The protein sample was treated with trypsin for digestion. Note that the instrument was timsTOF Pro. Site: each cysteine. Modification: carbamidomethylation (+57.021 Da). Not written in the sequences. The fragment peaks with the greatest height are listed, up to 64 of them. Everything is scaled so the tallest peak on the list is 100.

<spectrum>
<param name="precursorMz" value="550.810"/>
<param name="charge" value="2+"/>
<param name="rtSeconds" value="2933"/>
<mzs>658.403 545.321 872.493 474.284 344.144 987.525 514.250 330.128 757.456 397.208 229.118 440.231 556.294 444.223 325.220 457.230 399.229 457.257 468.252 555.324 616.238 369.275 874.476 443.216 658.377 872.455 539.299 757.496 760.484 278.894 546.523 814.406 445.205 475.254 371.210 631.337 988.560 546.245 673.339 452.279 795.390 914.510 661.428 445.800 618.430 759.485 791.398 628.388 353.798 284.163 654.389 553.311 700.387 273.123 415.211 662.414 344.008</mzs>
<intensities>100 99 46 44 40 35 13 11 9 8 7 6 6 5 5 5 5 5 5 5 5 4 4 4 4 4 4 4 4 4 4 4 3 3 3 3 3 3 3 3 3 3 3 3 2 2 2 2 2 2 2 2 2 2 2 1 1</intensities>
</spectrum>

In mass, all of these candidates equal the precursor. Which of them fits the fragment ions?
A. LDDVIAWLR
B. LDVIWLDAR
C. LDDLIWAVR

Candidate A.

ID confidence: 99%
Peak identities:
ion	m/z
y5	658.403
y4	545.321
y7	872.493
y3	474.284
b3	344.144
y8	987.525
internal DDV	330.128
b2	229.118
b5	556.294
y3-NH3	457.257
b4	443.216
internal IAW	371.210
b7-H2O	795.390